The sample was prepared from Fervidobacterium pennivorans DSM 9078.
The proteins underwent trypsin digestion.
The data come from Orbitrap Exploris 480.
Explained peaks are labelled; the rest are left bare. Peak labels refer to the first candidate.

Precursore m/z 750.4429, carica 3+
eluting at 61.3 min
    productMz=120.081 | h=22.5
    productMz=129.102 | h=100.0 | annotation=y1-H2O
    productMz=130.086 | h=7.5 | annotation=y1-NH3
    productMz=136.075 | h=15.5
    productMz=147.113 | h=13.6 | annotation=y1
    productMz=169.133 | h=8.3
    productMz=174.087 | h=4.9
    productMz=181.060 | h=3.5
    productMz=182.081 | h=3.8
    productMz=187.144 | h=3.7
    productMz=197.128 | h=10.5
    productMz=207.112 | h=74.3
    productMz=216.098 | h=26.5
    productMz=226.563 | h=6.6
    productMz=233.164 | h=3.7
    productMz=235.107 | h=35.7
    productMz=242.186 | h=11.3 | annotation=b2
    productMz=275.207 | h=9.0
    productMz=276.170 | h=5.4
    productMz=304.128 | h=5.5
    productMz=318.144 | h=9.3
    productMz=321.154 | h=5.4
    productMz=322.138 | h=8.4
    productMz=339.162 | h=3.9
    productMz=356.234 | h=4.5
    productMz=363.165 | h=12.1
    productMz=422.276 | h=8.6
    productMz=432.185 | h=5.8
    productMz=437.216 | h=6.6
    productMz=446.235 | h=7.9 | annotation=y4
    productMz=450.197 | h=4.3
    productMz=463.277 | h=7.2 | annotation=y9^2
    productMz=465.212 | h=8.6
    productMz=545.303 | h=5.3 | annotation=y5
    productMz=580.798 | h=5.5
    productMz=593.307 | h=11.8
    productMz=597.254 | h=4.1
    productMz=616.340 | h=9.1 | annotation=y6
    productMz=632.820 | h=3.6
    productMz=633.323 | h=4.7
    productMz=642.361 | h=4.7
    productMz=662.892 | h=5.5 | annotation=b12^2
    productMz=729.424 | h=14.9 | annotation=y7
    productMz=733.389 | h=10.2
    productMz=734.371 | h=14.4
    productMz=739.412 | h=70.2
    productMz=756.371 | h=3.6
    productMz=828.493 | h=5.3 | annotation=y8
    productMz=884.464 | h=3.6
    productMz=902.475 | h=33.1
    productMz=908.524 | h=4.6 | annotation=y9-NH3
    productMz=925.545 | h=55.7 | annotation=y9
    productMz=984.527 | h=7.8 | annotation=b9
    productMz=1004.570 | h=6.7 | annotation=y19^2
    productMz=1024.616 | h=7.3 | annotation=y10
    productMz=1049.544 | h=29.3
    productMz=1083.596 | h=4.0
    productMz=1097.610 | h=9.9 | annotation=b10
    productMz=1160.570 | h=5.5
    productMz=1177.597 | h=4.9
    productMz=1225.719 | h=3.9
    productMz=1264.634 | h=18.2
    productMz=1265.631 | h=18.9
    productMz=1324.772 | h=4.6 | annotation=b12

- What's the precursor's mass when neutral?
  Neutral mass = 3 × (m/z − 1.00728) = 2248.307 Da.

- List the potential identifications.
  LKNLQAQGMLKVPVIAVNNAK
Match probability: 99%

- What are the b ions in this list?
  b2, b9, b10 and b12.

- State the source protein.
  Adenosylhomocysteinase (Ferpe_0375, H9UAH2), residues 152 to 172.

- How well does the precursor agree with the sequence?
  Calculation gives m/z 750.4436, hence an error of -0.9 ppm.

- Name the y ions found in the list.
  y1, y4, y5, y6, y7, y8, y9, y10 and y19.